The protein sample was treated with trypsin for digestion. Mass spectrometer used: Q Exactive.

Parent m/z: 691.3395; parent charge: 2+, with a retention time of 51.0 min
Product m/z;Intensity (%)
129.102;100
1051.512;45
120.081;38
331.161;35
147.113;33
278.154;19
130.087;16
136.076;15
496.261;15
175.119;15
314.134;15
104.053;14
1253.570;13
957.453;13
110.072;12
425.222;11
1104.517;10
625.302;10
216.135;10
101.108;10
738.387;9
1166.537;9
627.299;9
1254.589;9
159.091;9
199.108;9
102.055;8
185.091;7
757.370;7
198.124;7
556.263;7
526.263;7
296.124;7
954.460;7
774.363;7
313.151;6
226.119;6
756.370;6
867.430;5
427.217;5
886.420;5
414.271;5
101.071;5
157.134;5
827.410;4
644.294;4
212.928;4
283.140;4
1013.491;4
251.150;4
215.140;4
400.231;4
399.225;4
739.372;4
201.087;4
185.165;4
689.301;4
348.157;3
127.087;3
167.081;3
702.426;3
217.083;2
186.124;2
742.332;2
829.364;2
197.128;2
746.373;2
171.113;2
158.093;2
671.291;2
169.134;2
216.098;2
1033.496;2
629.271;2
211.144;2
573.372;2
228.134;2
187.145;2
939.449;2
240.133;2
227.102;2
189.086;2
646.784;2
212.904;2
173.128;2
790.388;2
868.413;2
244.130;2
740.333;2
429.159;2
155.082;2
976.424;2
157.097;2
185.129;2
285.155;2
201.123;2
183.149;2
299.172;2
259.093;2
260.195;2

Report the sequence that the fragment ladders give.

Precursor m/z = 691.3395, charge = 2+, neutral mass = 1380.664 Da.

y series, C-terminal end first, starting from the mass of water plus a proton (19.018):
y1 147.113: +128.095 = K
y2 278.154: +131.041 = M
y3 425.222: +147.068 = F
y4 496.261: +71.039 = A
y5 625.302: +129.041 = E
y6 738.387: +113.085 = L/I
y7 867.430: +129.043 = E
y8 954.460: +87.030 = S
y9 1051.512: +97.052 = P
y10 1166.537: +115.025 = D
y11 1253.570: +87.033 = S
Difference between MH+ and the last y ion: 128.10 = K

Beginning at a proton (1.007), read the b ions from the N-terminus:
b2 216.135: +215.128 = possibly K + S (order not shown)
b3 331.161: +115.026 = D
b ion 644.294: +313.133 = an unresolved gap
b ion 757.370: +113.076 = L/I
b ion 886.420: +129.050 = E
b ion 957.453: +71.033 = A
b ion 1104.517: +147.064 = F
Taking water and the last b ion from MH+ leaves 259.14 = possibly K + M (order not shown)

Peptide matched to the spectrum: KSDPSEIEAFMK, computed mass 1380.660 Da. These steps cannot tell L from I.

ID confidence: 99%
Fragment annotation:
mz,ion
101.108,a1
102.055,E immonium
104.053,M immonium
120.081,F immonium
129.102,y1-H2O
130.087,y1-NH3
147.113,y1
157.097,int PS-CO
167.081,int PS-H2O
185.091,int PS
189.086,int SE-CO
198.124,b2-H2O
199.108,b2-NH3
201.087,int EA
216.135,b2
217.083,int SE
278.154,y2
313.151,b3-H2O
314.134,b3-NH3
331.161,b3
348.157,int EAF
425.222,y3
427.217,int PSEI
429.159,int DPSE
496.261,y4
526.263,y9(2+)
556.263,int PSEIE
625.302,y5
627.299,y11(2+)
644.294,b6
738.387,y6
739.372,b7-H2O
757.370,b7
867.430,y7
868.413,b8-H2O
886.420,b8
939.449,b9-H2O
954.460,y8
957.453,b9
1033.496,y9-H2O
1051.512,y9
1104.517,b10
1166.537,y10
1253.570,y11